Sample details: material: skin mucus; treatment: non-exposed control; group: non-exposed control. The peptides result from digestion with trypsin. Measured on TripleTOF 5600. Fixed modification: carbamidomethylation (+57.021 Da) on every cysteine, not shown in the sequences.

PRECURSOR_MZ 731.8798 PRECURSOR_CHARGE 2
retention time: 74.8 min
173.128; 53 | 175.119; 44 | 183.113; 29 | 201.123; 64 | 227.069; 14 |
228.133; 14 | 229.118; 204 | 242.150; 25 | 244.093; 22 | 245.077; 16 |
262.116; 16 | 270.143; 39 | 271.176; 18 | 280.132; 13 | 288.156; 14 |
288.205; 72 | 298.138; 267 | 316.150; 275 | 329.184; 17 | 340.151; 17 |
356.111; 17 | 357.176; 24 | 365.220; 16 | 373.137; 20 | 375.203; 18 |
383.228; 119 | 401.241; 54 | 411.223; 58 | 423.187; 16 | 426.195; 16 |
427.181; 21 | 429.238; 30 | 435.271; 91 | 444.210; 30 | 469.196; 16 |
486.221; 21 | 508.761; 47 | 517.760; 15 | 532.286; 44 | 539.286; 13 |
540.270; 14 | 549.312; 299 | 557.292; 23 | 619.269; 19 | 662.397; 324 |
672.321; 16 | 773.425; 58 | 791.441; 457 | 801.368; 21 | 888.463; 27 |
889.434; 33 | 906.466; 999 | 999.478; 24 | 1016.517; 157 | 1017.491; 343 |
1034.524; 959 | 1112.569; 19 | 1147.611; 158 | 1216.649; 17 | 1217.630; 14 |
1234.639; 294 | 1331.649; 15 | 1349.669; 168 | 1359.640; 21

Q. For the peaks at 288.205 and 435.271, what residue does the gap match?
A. A gap of 147.066 fits phenylalanine (F), residue mass 147.068.

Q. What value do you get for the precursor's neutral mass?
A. Evaluating 2 × (m/z − 1.00728) gives 1461.745 Da.

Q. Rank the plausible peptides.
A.
1) LDSLQDEINFLR (99%)

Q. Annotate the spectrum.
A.
  906.466 y7
  1034.524 y8
  791.441 y6
  1017.491 y8-NH3
  662.397 y5
  549.312 y4
  1234.639 y10
  316.150 b3
  298.138 b3-H2O
  229.118 b2
  1349.669 y11
  1147.611 y9
  1016.517 y8-H2O
  435.271 y3
  288.205 y2
  201.123 a2
  773.425 y6-H2O
  411.223 b4-H2O
  401.241 a4
  508.761 y8-H2O++
  532.286 y4-NH3
  175.119 y1
  889.434 y7-NH3
  429.238 b4
  444.210 int. DSLQ
  888.463 y7-H2O
  242.150 int. LQ
  357.176 int. LQD
  557.292 b5
  244.093 int. QD
  486.221 int. LQDE
  801.368 b7
  373.137 int. QDE
  375.203 int. INF
  271.176 y2-NH3
  329.184 int. SLQ
  245.077 int. DE
  262.116 int. NF
  672.321 b6
  1331.649 y11-H2O
  228.133 int. IN
  540.270 b5-NH3
  288.156 a3
  539.286 b5-H2O

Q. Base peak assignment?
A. The annotation at m/z 906.466 is y7, which stands for the last 7 residues (DEINFLR), charge 1+.

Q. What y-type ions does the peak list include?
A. y1, y2, y3, y4, y5, y6, y7, y8, y9, y10 and y11.

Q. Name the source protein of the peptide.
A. Keratin 8 (A0A8C2IJM2), residues 694 to 705 (not unique: other genes encoding it, 22).

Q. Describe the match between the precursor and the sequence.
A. The calculated value is m/z 731.8805, and the resulting error is -0.9 ppm.